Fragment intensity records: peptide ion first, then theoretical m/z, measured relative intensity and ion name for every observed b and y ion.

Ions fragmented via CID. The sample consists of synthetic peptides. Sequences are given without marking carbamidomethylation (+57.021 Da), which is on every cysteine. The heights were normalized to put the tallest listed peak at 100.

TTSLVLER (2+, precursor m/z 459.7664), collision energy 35
m/z 175.1190 ab 25 id y1, m/z 203.1026 ab 34 id b2, m/z 290.1347 ab 1 id b3, m/z 304.1616 ab 12 id y2, m/z 358.7187 ab 10 id y6++, m/z 403.2187 ab 10 id b4, m/z 409.2425 ab 4 id y7++, m/z 417.2456 ab 36 id y3, m/z 502.2871 ab 14 id b5, m/z 516.3140 ab 36 id y4,
m/z 615.3712 ab 7 id b6, m/z 629.3981 ab 16 id y5, m/z 716.4301 ab 100 id y6, m/z 744.4138 ab 10 id b7

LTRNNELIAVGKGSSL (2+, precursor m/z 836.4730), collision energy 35
m/z 371.2401 ab 1 id b3, m/z 485.2831 ab 1 id b4, m/z 491.2824 ab 8 id y5, m/z 513.2905 ab 3 id b9++, m/z 548.3038 ab 50 id y6, m/z 591.3355 ab 2 id b11++, m/z 599.3260 ab 2 id b5, m/z 647.3723 ab 18 id y7, m/z 655.3830 ab 2 id b12++, m/z 683.8937 ab 12 id b13++,
m/z 718.4094 ab 43 id y8, m/z 727.4097 ab 14 id b14++, m/z 728.3686 ab 19 id b6, m/z 729.4072 ab 7 id y14++, m/z 770.9257 ab 9 id b15++, m/z 779.9310 ab 16 id y15++, m/z 841.4526 ab 6 id b7, m/z 944.5775 ab 7 id y10, m/z 954.5367 ab 66 id b8, m/z 1025.5739 ab 41 id b9,
m/z 1124.6422 ab 100 id b10, m/z 1181.6637 ab 21 id b11, m/z 1187.6631 ab 2 id y12, m/z 1301.7059 ab 1 id y13, m/z 1309.7587 ab 6 id b12

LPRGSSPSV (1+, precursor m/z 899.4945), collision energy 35
m/z 302.1711 ab 5 id y3, m/z 367.2452 ab 14 id b3, m/z 389.2031 ab 2 id y4, m/z 424.2667 ab 3 id b4, m/z 476.2351 ab 3 id y5, m/z 511.2987 ab 4 id b5, m/z 533.2566 ab 2 id y6, m/z 598.3307 ab 12 id b6, m/z 689.3577 ab 100 id y7, m/z 695.3835 ab 5 id b7,
m/z 782.4155 ab 27 id b8, m/z 786.4105 ab 10 id y8

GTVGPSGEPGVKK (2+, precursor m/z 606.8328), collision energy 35
m/z 258.1448 ab 1 id b3, m/z 275.2078 ab 4 id y2, m/z 315.1663 ab 4 id b4, m/z 329.2001 ab 2 id y6++, m/z 374.2762 ab 1 id y3, m/z 401.2269 ab 2 id y8++, m/z 449.7533 ab 25 id y9++, m/z 478.2640 ab 70 id y10++, m/z 499.2511 ab 5 id b6, m/z 528.3504 ab 100 id y5,
m/z 533.7800 ab 6 id b12++, m/z 556.2725 ab 3 id b7, m/z 578.3220 ab 9 id y12++, m/z 657.3930 ab 6 id y6, m/z 685.3151 ab 9 id b8, m/z 714.4145 ab 9 id y7, m/z 782.3679 ab 1 id b9, m/z 801.4465 ab 8 id y8, m/z 898.4993 ab 33 id y9, m/z 938.4578 ab 9 id b11,
m/z 955.5208 ab 25 id y10, m/z 1054.5891 ab 3 id y11, m/z 1066.5527 ab 5 id b12

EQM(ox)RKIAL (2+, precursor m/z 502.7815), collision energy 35
m/z 203.1390 ab 4 id y2, m/z 316.2231 ab 1 id y3, m/z 401.7156 ab 21 id b6++, m/z 405.1439 ab 5 id b3, m/z 437.2342 ab 100 id b7++, m/z 438.2602 ab 10 id y7++, m/z 444.3181 ab 2 id y4, m/z 600.4191 ab 1 id y5, m/z 689.3399 ab 3 id b5, m/z 747.4545 ab 2 id y6,
m/z 802.4240 ab 3 id b6, m/z 873.4611 ab 5 id b7

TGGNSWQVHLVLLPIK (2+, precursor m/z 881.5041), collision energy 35
m/z 330.1408 ab 2 id b4, m/z 357.2496 ab 52 id y3, m/z 417.1729 ab 2 id b5, m/z 466.8182 ab 1 id y8++, m/z 470.3337 ab 24 id y4, m/z 540.7647 ab 2 id b10++, m/z 580.3817 ab 1 id y10++, m/z 583.4178 ab 23 id y5, m/z 590.2989 ab 3 id b11++, m/z 603.2521 ab 4 id b6,
m/z 646.8409 ab 6 id b12++, m/z 673.4214 ab 7 id y11++, m/z 682.4861 ab 21 id y6, m/z 703.3830 ab 5 id b13++, m/z 716.9374 ab 10 id y12++, m/z 731.3107 ab 4 id b7, m/z 751.9094 ab 8 id b14++, m/z 773.9589 ab 8 id y13++, m/z 795.5703 ab 25 id y7, m/z 802.4696 ab 19 id y14++,
m/z 808.4514 ab 5 id b15++, m/z 830.3792 ab 12 id b8, m/z 830.9803 ab 5 id y15++, m/z 932.6292 ab 56 id y8, m/z 967.4380 ab 15 id b9, m/z 1031.6975 ab 37 id y9, m/z 1080.5221 ab 26 id b10, m/z 1159.7561 ab 43 id y10, m/z 1179.5906 ab 39 id b11, m/z 1292.6746 ab 49 id b12,
m/z 1345.8354 ab 17 id y11, m/z 1405.7587 ab 100 id b13, m/z 1432.8674 ab 7 id y12, m/z 1502.8114 ab 2 id b14, m/z 1615.8955 ab 5 id b15

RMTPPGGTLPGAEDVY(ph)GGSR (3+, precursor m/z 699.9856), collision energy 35
m/z 262.1510 ab 2 id y2, m/z 349.1761 ab 2 id b7++, m/z 359.6496 ab 1 id y6++, m/z 376.1939 ab 6 id y4, m/z 389.1966 ab 2 id b3, m/z 399.7000 ab 3 id b8++, m/z 456.2420 ab 9 id b9++, m/z 481.6844 ab 1 id y8++, m/z 504.7684 ab 2 id b10++, m/z 517.2029 ab 2 id y9++,
m/z 533.2791 ab 2 id b11++, m/z 568.7977 ab 8 id b12++, m/z 583.3021 ab 2 id b5, m/z 594.2401 ab 100 id y11++, m/z 619.2236 ab 11 id y5, m/z 633.3190 ab 14 id b13++, m/z 640.3235 ab 2 id b6, m/z 650.7821 ab 5 id y12++, m/z 690.8325 ab 42 id b14++, m/z 718.2920 ab 3 id y6,
m/z 740.3666 ab 15 id b15++, m/z 798.3927 ab 9 id b8, m/z 833.3189 ab 8 id y7, m/z 855.3802 ab 6 id y17++, m/z 861.8815 ab 9 id b16++, m/z 890.3922 ab 2 id b17++, m/z 905.9040 ab 2 id y18++, m/z 911.4767 ab 41 id b9, m/z 918.9030 ab 4 id b18++, m/z 962.3615 ab 10 id y8,
m/z 971.4243 ab 2 id y19++, m/z 1033.3987 ab 2 id y9, m/z 1065.5510 ab 3 id b11, m/z 1090.4200 ab 2 id y10, m/z 1136.5881 ab 1 id b12, m/z 1187.4729 ab 19 id y11

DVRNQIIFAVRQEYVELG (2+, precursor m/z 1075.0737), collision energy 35
m/z 785.4285 ab 5 id b13++, m/z 839.4734 ab 2 id b7, m/z 916.4943 ab 2 id b15++, m/z 968.0260 ab 2 id y16++, m/z 981.0156 ab 7 id b16++, m/z 986.5418 ab 2 id b8, m/z 993.5000 ab 2 id y8, m/z 1017.5602 ab 100 id y17++, m/z 1037.5576 ab 5 id b17++, m/z 1057.5789 ab 6 id b9,
m/z 1156.6473 ab 2 id b10, m/z 1163.6055 ab 2 id y10, m/z 1310.6740 ab 2 id y11, m/z 1423.7579 ab 2 id y12, m/z 1536.8420 ab 1 id y13, m/z 1778.9436 ab 1 id y15

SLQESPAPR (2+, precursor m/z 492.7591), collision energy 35
m/z 201.1234 ab 9 id b2, m/z 220.6344 ab 1 id y4++, m/z 272.1717 ab 10 id y2, m/z 329.1819 ab 8 id b3, m/z 343.2088 ab 2 id y3, m/z 392.7010 ab 100 id y7++, m/z 440.2616 ab 37 id y4, m/z 449.2431 ab 1 id y8++, m/z 458.2245 ab 15 id b4, m/z 527.2936 ab 30 id y5,
m/z 545.2566 ab 21 id b5, m/z 642.3093 ab 1 id b6, m/z 656.3362 ab 33 id y6, m/z 713.3464 ab 6 id b7, m/z 784.3948 ab 27 id y7

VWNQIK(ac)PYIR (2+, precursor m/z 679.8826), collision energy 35
m/z 286.1550 ab 15 id b2, m/z 288.2030 ab 1 id y2, m/z 400.1979 ab 8 id b3, m/z 416.2580 ab 3 id y6++, m/z 451.2664 ab 2 id y3, m/z 480.2873 ab 2 id y7++, m/z 528.2565 ab 22 id b4, m/z 536.2847 ab 2 id b8++, m/z 537.3087 ab 20 id y8++, m/z 548.3191 ab 100 id y4,
m/z 592.8268 ab 3 id b9++, m/z 630.3484 ab 15 id y9++, m/z 641.3406 ab 32 id b5, m/z 718.4246 ab 86 id y5, m/z 811.4461 ab 44 id b6, m/z 831.5087 ab 42 id y6, m/z 908.4988 ab 1 id b7, m/z 959.5673 ab 19 id y7, m/z 1071.5621 ab 2 id b8, m/z 1073.6102 ab 33 id y8,
m/z 1184.6462 ab 9 id b9